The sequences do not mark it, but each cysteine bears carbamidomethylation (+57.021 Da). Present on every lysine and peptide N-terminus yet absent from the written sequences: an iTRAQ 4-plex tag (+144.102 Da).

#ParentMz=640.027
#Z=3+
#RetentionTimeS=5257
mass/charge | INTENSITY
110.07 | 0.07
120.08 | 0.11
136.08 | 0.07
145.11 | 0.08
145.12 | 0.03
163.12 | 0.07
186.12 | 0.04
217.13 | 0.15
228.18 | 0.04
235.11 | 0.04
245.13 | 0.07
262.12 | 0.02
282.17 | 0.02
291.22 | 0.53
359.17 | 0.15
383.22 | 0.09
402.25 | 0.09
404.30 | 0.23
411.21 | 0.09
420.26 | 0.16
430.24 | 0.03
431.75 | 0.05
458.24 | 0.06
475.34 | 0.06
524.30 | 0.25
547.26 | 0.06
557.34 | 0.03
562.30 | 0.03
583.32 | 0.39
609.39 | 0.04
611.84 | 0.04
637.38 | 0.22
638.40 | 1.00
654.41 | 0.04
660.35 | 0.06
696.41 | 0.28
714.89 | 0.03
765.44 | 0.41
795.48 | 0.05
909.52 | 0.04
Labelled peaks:
291.22: y1
420.26: y2
583.32: y3
696.41: y4
795.48: y5
909.52: y6
282.17: b1
411.21: b2
524.30: b3
637.38: b4
765.44: b5
383.22: b5++
431.75: b6++
562.30: b8++
611.84: b9++
402.25: y2-H2O
609.39: a4
217.13: int. PF-CO
245.13: int. PF
262.12: int. FN
359.17: int. PFN
458.24: int. PFNV
110.07: H immonium
120.08: F immonium
136.08: Y immonium
Top candidate: HELLQPFNVLYEK
Confidence: 0.99
PTMs: only the fixed ones
Monoisotopic mass: 1917.0604 Da
Protein: Proliferation-associated protein 2G4 (PA2G4, Q9UQ80)
Position in protein: 299-311
Observed mass: 1917.059 Da
Order not shown by the fragments: none

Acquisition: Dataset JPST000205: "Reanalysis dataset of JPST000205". Origin (species): Homo sapiens. Sample conditions: strain: HCT116; material: cells; health: colorectal cancer; itraq mix: metastatic clone (116, 117) vs non-metastatic parent clone (114, 115). Protease for the digest: trypsin. Measurements were performed with LTQ Orbitrap Velos as the instrument.